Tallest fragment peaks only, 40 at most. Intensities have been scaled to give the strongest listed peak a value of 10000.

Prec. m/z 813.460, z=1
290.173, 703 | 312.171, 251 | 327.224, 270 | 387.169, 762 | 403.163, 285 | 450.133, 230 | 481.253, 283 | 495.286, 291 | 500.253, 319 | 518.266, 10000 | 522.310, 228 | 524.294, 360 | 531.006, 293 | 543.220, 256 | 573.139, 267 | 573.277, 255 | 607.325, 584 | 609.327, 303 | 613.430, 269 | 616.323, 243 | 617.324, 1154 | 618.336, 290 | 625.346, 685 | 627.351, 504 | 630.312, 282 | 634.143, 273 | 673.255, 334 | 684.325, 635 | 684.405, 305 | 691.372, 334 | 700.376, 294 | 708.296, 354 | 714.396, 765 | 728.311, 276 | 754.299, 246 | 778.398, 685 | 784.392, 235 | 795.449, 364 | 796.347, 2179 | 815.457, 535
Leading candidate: VPVPMTGL (very high, 99%)
Formula: C37H64N8O10S | Calculated monoisotopic mass: 812.4466 Da | Cleavages seen: 5 of 7 | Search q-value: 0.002 | Neutral mass: 812.453 Da
Fragment matches:
290.173, 703 <y3> | 312.171, 251 <n/a> | 327.224, 270 <n/a> | 387.169, 762 <int. PMTG> | 403.163, 285 <n/a> | 450.133, 230 <n/a> | 481.253, 283 <n/a> | 495.286, 291 <n/a> | 500.253, 319 <y5-18> | 518.266, 10000 <y5> | 522.310, 228 <n/a> | 524.294, 360 <b5> | 531.006, 293 <n/a> | 543.220, 256 <n/a> | 573.139, 267 <n/a> | 573.277, 255 <n/a> | 607.325, 584 <b6-18> | 609.327, 303 <n/a> | 613.430, 269 <n/a> | 616.323, 243 <n/a> | 617.324, 1154 <y6> | 618.336, 290 <y6 M+1> | 625.346, 685 <b6> | 627.351, 504 <n/a> | 630.312, 282 <n/a> | 634.143, 273 <n/a> | 673.255, 334 <n/a> | 684.325, 635 <n/a> | 684.405, 305 <n/a> | 691.372, 334 <n/a> | 700.376, 294 <n/a> | 708.296, 354 <n/a> | 714.396, 765 <y7> | 728.311, 276 <n/a> | 754.299, 246 <n/a> | 778.398, 685 <n/a> | 784.392, 235 <n/a> | 795.449, 364 <parent-18> | 796.347, 2179 <n/a> | 815.457, 535 <n/a>

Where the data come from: The specimen is from Homo sapiens. The study asks how interferon-alpha changes the HLA class I peptide repertoire presented by pancreatic beta cells, relevant to type 1 diabetes. This dataset holds the validation arm: HLA-I-bound peptides eluted from untreated primary human islet preparations from two non-diabetic donors, each injected twice. Peptides analyzed as is, no protease digest. Instrument used: timsTOF SCP.